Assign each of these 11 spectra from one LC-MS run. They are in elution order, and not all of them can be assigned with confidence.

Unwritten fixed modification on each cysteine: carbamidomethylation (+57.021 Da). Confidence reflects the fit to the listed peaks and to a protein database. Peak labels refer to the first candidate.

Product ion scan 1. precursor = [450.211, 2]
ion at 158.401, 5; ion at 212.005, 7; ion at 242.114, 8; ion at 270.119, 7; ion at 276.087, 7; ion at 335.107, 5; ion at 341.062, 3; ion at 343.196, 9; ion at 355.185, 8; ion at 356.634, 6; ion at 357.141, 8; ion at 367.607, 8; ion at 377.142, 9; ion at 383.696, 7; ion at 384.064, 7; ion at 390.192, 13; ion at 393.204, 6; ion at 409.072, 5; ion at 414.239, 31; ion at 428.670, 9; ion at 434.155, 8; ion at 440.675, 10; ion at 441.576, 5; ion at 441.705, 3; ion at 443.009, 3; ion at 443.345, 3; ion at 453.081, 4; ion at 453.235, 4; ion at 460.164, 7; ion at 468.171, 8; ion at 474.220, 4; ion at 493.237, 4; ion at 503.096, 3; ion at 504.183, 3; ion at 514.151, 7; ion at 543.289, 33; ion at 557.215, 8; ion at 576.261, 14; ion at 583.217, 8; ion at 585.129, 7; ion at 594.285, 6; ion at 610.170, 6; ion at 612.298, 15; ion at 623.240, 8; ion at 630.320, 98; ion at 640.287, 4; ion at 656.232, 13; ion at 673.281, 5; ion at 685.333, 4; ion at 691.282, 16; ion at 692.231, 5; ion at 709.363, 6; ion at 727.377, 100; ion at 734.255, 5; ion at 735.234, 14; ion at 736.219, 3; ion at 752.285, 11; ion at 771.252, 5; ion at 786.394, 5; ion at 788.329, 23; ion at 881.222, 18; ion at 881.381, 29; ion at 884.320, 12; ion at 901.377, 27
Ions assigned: no ion series assigned
Sequence: unassigned

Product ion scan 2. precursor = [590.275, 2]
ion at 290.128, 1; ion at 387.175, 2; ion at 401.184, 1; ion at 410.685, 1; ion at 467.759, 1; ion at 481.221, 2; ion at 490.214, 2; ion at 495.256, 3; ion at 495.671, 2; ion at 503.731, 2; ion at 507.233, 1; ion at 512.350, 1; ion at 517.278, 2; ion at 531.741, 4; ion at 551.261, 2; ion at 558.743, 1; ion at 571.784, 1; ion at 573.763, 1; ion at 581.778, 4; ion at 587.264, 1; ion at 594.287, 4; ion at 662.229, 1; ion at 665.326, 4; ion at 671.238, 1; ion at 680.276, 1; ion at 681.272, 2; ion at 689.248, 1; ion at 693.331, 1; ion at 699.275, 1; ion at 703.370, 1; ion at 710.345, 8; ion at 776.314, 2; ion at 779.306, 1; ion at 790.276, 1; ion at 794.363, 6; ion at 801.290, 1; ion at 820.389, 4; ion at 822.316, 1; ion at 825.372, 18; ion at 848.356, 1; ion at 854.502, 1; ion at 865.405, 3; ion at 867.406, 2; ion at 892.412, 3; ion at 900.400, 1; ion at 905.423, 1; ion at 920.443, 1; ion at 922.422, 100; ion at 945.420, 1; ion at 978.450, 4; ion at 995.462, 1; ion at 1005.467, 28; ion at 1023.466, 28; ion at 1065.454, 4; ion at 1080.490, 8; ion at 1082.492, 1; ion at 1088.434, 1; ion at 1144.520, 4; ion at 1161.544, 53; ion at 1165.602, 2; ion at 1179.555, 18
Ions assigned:
- 495.256: y4
- 710.345: y6 +QS
- 825.372: y7 +D
- 922.422: y8 +P
- 1023.466: y9 +T
- 1080.490: y10 +G
- 1005.467: y9-H2O
- 503.731: y9-NH3^2
- 531.741: y10-H2O^2
- 1179.555: prec
Sequence: VGTPDQSYNAK [90%]

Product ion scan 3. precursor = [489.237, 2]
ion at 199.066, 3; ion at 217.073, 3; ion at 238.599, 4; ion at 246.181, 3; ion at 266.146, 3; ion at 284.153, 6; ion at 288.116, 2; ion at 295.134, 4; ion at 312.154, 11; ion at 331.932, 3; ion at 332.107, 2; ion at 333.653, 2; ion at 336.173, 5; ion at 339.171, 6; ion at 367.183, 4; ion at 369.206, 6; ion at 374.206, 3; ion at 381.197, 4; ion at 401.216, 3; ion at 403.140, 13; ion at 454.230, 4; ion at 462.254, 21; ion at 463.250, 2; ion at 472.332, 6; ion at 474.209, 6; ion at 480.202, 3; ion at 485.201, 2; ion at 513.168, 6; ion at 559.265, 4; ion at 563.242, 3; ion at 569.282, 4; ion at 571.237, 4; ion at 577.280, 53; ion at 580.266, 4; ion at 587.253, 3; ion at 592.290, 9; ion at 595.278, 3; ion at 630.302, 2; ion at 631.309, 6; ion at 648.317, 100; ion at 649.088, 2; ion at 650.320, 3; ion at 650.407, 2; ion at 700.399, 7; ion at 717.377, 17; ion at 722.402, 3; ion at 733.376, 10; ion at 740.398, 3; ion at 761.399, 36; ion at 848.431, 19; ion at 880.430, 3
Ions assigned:
- 246.181: y2 +VK
- 462.254: y4 +TD
- 577.280: y5 +D
- 648.317: y6 +A
- 761.399: y7 +L
- 848.431: y8 +S
- 559.265: y5-H2O
- 630.302: y6-H2O
- 312.154: b3-H2O
- 288.116: int. ADT
- 332.107: int. DTD
Sequence: ESLADTDVK [98%]

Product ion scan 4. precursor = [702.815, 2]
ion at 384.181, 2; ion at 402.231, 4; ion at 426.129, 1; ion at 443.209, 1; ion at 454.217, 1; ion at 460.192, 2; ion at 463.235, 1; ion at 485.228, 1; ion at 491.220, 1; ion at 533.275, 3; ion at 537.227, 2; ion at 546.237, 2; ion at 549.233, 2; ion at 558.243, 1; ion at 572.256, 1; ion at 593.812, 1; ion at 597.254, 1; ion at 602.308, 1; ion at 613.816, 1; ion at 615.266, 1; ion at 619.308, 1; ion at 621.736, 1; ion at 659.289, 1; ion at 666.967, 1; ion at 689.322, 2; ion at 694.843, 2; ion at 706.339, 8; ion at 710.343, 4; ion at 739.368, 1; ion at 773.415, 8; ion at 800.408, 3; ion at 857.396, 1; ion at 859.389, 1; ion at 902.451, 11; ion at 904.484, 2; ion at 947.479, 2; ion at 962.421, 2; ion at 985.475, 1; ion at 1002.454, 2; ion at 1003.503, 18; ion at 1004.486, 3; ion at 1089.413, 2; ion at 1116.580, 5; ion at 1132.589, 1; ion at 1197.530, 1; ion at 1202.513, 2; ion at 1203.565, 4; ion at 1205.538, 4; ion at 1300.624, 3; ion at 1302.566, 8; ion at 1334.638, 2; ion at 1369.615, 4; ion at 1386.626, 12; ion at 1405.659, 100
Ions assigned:
- 710.343: y6
- 962.421: y8 +DH
- 546.237: y9^2 +E
- 443.209: b4
- 558.243: b5 +D
- 572.256: b10^2
- 537.227: y9-H2O^2
Sequence: AEIEDHFETASR [55%]

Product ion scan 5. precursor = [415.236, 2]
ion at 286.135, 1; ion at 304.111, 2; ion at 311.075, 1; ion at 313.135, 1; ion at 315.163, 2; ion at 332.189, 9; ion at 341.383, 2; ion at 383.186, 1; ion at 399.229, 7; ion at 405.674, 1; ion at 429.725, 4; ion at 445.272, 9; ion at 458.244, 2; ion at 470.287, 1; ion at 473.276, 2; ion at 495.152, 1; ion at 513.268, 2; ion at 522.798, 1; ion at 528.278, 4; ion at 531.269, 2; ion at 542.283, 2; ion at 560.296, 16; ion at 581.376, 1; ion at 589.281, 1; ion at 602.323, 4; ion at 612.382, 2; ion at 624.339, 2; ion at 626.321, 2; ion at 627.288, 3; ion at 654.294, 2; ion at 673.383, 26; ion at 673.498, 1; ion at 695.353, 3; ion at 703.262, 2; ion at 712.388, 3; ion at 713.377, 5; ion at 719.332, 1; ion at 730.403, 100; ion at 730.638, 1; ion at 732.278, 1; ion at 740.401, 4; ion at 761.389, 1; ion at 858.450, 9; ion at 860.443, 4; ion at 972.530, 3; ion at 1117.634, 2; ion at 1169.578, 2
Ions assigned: no ion series assigned
Sequence: not identified

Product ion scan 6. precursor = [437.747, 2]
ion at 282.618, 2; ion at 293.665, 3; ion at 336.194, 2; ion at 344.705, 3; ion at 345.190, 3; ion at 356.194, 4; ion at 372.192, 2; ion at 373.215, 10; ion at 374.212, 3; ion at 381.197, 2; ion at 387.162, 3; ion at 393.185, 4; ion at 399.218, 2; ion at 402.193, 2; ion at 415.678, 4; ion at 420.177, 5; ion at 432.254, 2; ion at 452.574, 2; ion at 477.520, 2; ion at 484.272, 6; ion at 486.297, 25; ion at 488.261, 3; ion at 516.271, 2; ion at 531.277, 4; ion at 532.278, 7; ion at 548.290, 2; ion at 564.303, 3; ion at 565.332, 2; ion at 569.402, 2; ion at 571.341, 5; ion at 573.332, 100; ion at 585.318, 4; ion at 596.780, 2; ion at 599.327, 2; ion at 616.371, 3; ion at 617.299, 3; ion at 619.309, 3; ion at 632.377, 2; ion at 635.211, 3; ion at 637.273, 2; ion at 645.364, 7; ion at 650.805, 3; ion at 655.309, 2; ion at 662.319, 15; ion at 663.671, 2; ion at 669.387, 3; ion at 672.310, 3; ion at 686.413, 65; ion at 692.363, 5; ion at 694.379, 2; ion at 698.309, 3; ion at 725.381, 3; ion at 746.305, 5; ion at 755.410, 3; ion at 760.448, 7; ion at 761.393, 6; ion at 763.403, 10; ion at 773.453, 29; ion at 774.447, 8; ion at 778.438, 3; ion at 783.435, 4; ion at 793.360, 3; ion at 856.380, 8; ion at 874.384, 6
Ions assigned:
- 373.215: y3 +PTR
- 486.297: y4 +L
- 573.332: y5 +S
- 686.413: y6 +L
- 773.453: y7 +S
- 599.327: b6
- 356.194: y3-NH3
- 669.387: y6-NH3
- 484.272: b5-H2O
- 571.341: a6
- 399.218: int. SLPT
Sequence: TSLSLPTR [90%]

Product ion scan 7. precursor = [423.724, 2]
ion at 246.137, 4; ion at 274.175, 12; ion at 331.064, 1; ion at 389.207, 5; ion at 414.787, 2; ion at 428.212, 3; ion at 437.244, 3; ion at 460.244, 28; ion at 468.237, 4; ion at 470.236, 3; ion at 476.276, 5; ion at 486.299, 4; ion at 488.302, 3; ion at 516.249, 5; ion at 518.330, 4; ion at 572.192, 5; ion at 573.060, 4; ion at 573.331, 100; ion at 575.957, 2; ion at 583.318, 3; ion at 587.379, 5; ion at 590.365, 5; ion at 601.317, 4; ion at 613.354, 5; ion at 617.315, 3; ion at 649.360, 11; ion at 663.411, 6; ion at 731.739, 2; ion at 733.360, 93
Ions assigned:
- 389.207: y3 +VDR
- 460.244: y4 +A
- 573.331: y5 +L
- 733.360: y6 +C
Sequence: LCLAVDR [35%] / ICIAVDR [35%]
The I/L forms fit the peaks equally well.

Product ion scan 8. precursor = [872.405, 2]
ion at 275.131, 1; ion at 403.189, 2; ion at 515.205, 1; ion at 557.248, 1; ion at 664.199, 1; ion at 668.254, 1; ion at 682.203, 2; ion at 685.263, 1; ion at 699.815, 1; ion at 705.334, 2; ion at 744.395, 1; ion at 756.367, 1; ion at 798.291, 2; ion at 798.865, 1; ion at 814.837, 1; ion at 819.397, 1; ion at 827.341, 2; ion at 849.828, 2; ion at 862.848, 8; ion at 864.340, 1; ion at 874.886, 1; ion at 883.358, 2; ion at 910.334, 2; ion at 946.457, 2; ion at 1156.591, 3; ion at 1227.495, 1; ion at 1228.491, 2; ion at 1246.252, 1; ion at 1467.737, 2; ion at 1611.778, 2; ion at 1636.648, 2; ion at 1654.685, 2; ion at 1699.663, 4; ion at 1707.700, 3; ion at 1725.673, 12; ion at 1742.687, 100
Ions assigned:
- 946.457: y8
- 1156.591: y10 +PL
- 668.254: b6-NH3
Sequence: QDTENPLQSQVEAER [60%]

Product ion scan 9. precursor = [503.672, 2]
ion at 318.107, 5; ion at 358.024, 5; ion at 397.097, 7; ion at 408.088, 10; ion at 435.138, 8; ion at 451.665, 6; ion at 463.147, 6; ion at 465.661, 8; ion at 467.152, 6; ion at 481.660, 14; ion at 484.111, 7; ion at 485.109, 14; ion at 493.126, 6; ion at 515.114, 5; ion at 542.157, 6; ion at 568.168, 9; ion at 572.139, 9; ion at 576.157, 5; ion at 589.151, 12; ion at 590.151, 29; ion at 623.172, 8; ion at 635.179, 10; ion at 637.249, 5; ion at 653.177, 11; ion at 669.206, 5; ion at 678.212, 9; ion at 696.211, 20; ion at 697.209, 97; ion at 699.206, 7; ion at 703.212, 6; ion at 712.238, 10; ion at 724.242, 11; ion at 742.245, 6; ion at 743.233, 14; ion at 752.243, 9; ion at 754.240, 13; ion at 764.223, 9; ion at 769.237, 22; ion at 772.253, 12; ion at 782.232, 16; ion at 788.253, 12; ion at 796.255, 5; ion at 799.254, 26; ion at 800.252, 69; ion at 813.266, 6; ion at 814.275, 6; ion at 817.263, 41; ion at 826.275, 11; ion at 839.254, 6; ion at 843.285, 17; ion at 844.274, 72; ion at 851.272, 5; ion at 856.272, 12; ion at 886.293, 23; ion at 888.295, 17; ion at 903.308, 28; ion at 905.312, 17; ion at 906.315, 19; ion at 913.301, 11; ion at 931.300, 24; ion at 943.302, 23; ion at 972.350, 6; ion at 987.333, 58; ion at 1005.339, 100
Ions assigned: no ion series assigned
Sequence: none found

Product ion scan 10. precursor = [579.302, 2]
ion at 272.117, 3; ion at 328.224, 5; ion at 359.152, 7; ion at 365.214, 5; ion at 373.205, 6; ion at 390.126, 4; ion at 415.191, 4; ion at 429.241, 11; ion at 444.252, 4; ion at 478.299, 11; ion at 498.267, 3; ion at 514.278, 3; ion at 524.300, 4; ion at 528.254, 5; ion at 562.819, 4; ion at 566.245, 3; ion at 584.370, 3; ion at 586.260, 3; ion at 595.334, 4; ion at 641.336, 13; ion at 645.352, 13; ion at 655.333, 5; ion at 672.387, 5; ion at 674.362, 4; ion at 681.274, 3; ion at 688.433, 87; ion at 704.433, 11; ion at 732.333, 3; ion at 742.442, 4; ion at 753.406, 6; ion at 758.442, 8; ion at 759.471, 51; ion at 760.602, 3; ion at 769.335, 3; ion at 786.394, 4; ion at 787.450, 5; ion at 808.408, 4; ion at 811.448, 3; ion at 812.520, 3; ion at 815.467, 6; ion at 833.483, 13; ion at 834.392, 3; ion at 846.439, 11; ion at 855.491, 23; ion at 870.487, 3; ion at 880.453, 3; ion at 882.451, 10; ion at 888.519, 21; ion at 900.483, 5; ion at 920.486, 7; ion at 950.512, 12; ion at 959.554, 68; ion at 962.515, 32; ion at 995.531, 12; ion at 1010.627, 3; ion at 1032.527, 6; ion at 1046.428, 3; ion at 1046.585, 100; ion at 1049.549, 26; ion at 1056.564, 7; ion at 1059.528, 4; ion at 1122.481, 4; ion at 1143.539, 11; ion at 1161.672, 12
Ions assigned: no ion series assigned
Sequence: no peptide assigned

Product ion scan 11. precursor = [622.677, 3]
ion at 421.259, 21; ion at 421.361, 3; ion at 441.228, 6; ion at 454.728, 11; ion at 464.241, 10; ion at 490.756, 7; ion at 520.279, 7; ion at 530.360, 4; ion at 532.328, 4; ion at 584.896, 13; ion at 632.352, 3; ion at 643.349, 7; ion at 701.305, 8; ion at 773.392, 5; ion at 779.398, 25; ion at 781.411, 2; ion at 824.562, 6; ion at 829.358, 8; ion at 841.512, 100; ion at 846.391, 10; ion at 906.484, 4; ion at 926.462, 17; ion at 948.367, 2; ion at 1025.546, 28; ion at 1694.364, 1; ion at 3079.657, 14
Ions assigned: no ion series assigned
Sequence: unknown

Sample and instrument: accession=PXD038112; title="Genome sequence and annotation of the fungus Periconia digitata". Source species: Periconia digitata. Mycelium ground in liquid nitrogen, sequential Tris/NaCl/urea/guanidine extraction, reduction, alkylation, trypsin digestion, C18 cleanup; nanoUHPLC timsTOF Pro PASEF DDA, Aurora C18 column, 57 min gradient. Conditions of this sample: strain: Y3 (CNCM I-4278); material: mycelium. Proteins were cut into peptides with trypsin. Measured on timsTOF Pro.